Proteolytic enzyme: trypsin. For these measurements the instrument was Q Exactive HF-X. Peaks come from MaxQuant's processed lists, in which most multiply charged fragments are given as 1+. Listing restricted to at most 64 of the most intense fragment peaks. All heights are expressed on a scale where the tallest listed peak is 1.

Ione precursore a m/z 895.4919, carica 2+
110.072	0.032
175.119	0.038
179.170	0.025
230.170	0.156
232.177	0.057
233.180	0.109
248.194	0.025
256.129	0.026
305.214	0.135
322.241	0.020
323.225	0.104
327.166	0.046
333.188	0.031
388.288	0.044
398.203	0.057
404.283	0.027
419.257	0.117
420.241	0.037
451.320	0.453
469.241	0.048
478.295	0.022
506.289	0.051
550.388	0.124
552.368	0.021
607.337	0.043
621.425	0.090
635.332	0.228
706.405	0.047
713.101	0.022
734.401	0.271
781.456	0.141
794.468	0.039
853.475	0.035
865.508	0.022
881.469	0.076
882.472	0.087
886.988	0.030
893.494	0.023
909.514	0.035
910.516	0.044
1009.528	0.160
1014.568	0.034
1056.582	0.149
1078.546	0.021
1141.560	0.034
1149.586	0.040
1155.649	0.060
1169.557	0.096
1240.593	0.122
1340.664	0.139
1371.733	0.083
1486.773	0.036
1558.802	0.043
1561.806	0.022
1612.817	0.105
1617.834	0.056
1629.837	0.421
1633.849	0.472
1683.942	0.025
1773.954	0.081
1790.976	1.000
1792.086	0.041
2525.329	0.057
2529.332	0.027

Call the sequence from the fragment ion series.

Neutral mass 1788.969 Da (precursor m/z 895.4919, 2+).

The y ions, taken from the C-terminus, build up from water plus a proton (19.018):
y1 451.320: +432.302 = K(+304.21)
y2 550.388: +99.068 = V
y3 621.425: +71.037 = A
y4 781.456: +160.031 = C(+57.02)
y5 909.514: +128.058 = Q
y6 1056.582: +147.068 = F
y7 1155.649: +99.067 = V
y9 1371.733: +216.084 = perhaps D + T, or E + S (order unknown)
From the final y ion to the full peptide (MH+): 418.24 = N with the terminal +304.21

b ladder, starting at 1.007 for a proton, read from the N-terminus:
b1 419.257: +418.250 = N with the terminal +304.21
b2 506.289: +87.032 = S
b3 635.332: +129.043 = E
b4 734.401: +99.069 = V
b5 881.469: +147.068 = F
b6 1009.528: +128.059 = Q
b7 1169.557: +160.029 = C(+57.02)
b8 1240.593: +71.036 = A
Step from the final b ion to the whole peptide (MH+ - H2O): 531.37 = perhaps K(+304.21) + V (order unknown)

Match = [TMTpro]-NSEVFQC[Carbamidomethyl]AVK[TMTpro], mass (calc.) = 1788.969 Da.

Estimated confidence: 0.99
Peak assignments: intact tag 305.214, b1 419.257, y1 451.320, a2 478.295, b2 506.289, y2 550.388, a3 607.337, y3 621.425, b3 635.332, a4 706.405, b4 734.401, y4 781.456, a5 853.475, b5 881.469, y5 909.514, b6 1009.528, y6 1056.582, a7 1141.560, y7 1155.649, b7 1169.557, b8 1240.593, y9 1371.733